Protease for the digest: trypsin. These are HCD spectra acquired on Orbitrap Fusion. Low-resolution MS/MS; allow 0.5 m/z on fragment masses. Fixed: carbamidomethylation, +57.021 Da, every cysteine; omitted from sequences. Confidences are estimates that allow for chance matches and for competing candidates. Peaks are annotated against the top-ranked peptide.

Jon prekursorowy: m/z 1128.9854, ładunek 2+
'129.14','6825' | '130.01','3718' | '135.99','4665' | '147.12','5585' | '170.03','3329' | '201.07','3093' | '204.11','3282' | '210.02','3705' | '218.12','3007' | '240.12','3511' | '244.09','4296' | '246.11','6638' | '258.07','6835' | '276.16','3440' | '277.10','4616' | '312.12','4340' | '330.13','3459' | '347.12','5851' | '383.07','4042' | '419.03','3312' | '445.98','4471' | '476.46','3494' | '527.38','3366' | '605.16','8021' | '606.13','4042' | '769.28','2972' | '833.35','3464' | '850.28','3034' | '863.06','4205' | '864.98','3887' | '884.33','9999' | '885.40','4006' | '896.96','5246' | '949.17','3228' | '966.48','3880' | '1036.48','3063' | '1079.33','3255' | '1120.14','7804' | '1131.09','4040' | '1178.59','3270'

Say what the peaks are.
y1 +K	147.12
y2 +E	276.16
y3 +A	347.12
y5 +EE	605.16
y9	1079.33
y15++	896.96
b7	833.35
b10 +TED	1178.59
b13++ +DDE	769.28
y1-H2O	129.14
prec-H2O++	1120.14
Imm-Y	135.99
y5 isotope	606.13

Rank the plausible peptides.
SVYDVLRTEDDDEDEEAEK (confidence 99%)